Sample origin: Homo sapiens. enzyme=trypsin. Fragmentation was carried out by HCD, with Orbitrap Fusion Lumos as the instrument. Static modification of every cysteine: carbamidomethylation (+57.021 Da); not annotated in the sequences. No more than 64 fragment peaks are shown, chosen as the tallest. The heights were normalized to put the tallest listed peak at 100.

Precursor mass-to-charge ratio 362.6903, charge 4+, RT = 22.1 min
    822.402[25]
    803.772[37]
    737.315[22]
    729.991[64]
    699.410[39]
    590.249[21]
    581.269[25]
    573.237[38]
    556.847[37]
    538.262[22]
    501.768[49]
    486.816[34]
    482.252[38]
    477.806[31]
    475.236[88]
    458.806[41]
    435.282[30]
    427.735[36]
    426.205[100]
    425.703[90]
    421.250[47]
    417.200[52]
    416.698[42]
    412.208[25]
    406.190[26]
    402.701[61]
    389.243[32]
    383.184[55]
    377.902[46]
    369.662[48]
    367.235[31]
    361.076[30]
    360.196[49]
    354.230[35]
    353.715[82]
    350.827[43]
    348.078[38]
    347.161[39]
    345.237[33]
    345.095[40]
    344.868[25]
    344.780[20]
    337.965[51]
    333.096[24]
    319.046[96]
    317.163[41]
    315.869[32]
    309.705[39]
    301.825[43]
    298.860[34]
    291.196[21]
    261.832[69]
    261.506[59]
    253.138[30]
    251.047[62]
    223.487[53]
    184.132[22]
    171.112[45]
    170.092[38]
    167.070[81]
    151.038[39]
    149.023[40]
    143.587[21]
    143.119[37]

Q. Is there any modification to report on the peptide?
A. Yes, the peptide has a heavy SILAC label on K11.

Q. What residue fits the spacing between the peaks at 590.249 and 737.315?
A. Gap 147.066: phenylalanine (F), residue mass 147.068.

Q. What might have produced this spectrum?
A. EWHHFLVVNMK[+8.0142] (confidence 0.90)

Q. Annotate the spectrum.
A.
143.587	y2++
317.163	b7+++
383.184	y3-NH3
416.698	b6-H2O++
425.703	b6++
475.236	b7++
482.252	y4-NH3
590.249	b4
737.315	b5

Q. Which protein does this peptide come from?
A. Phosphatidylethanolamine-binding protein 1 (PEBP1, P30086), residues 83 to 93.